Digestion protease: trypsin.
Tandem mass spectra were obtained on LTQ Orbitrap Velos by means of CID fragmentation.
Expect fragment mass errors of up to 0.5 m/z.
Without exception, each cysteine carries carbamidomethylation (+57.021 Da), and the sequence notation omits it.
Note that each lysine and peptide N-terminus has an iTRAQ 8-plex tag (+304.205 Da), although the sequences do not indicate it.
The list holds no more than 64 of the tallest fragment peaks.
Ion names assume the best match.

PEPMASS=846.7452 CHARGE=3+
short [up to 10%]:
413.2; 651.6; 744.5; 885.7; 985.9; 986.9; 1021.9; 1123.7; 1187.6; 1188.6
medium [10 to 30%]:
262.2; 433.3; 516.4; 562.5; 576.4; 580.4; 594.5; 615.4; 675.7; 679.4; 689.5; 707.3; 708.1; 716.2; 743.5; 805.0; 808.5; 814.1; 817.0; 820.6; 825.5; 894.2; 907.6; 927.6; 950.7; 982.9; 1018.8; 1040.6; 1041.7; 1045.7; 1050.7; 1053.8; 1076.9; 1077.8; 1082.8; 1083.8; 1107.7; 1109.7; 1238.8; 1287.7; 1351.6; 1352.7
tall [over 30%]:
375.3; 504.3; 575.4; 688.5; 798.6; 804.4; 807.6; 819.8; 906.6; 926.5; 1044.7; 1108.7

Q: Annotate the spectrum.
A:
y2 262.2
y3 375.3
y4 504.3
y5 575.4
y6 688.5
y7 825.5
y8 926.5
y9 1040.6
y10 1187.6
y10 2+ 594.5
y12 2+ 716.2
y14 2+ 817.0
y18 2+ 1053.8
b1 433.3
b2 580.4
b3 679.4
b5 906.6
b7 1108.7
b9 1351.6
b16 2+ 1082.8
y18-H2O 2+ 1044.7
y5 isotope 576.4
y6 isotope 689.5
b5 isotope 907.6
y8 isotope 927.6
y9 isotope 1041.7
b7 isotope 1109.7
b9 isotope 1352.7

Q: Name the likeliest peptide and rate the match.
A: QM[Oxidation]VQVSDQDM[Oxidation]NTHLAEISR (99%)